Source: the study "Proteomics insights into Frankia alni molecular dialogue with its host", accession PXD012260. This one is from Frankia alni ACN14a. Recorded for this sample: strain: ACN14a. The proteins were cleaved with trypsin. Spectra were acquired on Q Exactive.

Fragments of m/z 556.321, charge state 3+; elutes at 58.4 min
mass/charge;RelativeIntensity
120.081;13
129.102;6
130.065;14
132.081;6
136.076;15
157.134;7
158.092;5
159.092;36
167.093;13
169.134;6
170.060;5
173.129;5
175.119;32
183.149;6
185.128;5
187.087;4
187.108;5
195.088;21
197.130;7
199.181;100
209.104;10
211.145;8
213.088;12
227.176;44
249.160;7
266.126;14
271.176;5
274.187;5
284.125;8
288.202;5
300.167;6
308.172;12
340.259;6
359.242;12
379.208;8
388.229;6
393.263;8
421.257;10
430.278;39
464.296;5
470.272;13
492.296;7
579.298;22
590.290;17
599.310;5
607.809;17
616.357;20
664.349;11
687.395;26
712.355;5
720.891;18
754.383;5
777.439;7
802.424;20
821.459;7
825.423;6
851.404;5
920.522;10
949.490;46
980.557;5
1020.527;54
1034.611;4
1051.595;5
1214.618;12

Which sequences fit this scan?
LLLLGHAFDAWAALR
Estimated confidence: 0.99
Also possible: none in contention

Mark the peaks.
120.081 imm F, 157.134 internal AL-CO, 158.092 y1-NH3+, 159.092 imm W, 167.093 internal GH-CO, 175.119 y1+, 185.128 internal AL, 195.088 internal GH, 199.181 a2+, 209.104 internal HA, 227.176 b2+, 266.126 internal GHA, 271.176 y2-NH3+, 288.202 y2+, 300.167 y5-NH3++, 308.172 internal LGH, 340.259 b3+, 359.242 y3+, 379.208 internal LGHA, 421.257 internal LLGH, 430.278 y4+, 579.298 y10++, 607.809 y11++, 616.357 y5+, 664.349 y12++, 687.395 y6+, 720.891 y13++, 777.439 y14++, 802.424 y7+, 949.490 y8+, 980.557 b9+, 1020.527 y9+, 1051.595 b10+, 1214.618 y11+